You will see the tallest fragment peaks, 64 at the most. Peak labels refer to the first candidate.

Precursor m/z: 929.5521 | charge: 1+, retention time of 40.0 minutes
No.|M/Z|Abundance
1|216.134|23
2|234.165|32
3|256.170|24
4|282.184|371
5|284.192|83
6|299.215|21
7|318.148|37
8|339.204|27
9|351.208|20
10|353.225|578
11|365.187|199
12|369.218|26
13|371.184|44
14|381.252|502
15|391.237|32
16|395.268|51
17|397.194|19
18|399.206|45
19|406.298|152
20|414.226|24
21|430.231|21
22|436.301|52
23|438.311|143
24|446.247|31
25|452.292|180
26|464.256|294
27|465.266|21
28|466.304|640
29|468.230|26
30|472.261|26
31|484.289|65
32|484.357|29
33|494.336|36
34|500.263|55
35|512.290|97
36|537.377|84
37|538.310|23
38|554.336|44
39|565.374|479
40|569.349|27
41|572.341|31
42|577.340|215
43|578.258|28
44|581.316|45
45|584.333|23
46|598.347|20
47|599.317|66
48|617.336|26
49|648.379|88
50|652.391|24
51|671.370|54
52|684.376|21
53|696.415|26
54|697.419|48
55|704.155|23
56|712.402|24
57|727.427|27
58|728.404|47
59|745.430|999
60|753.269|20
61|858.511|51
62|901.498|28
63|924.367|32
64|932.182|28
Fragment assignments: 216.134 (y2-H2O), 282.184 (b3), 318.148 (internal VMS), 365.187 (y3), 381.252 (internal PALV), 395.268 (internal LPAL), 438.311 (a5), 446.247 (y4-H2O), 464.256 (y4), 465.266 (y4+i), 466.304 (b5), 512.290 (internal PALVM), 537.377 (a6), 565.374 (b6), 577.340 (y5), 599.317 (internal PALVMS), 648.379 (y6), 696.415 (b7), 727.427 (y7-H2O), 728.404 (y7-NH3), 745.430 (y7), 858.511 (y8)
Sequence: ALPALVMSK (confident)
Mods: none; Chemical formula: C42H76N10O11S; Theoretical neutral mass: 928.5416 Da; Precursor mass error: +3.5 ppm; Explained intensity: 67%; Bond coverage: 7 of 8; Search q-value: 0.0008; Protein match: Large ribosomal subunit protein uL4 (RPL4, P36578); Location: 132-140; Neutral mass: 928.545 Da

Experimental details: The sample is from Homo sapiens. Sample details: material: pancreatic islets; clinical group: non-diabetic donor; treatment: none (untreated); extract: HLA class I-bound peptides (W6/32 immunoprecipitation). Sample preparation did not include digestion with a protease. What were the spectra measured on? timsTOF SCP.